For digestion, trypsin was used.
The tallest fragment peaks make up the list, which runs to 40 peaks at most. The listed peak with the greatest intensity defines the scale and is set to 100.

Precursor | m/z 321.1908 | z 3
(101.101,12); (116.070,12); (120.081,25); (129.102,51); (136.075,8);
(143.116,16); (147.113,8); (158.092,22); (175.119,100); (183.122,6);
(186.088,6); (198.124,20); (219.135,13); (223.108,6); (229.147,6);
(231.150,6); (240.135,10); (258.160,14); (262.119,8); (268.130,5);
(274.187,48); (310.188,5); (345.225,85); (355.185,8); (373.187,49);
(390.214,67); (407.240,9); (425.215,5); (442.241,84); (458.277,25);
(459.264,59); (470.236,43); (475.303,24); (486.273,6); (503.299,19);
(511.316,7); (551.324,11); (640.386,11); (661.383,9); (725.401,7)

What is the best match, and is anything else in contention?
  KFNINAVR (0.99)

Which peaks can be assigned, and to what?
imm. F 120.081
y1-17 158.092
y1 175.119
NA internal 186.088
b2-18 258.160
FN internal 262.119
y2 274.187
y3 345.225
b3-17 373.187
b3 390.214
y4-17 442.241
y4 459.264
a4 475.303
b4-17 486.273
b4 503.299

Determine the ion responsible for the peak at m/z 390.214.
It is b3 at m/z 390.214: the first 3 residues (KFN), charge 1+.

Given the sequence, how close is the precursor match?
With a calculated m/z of 321.1908, the error comes to +0.1 ppm.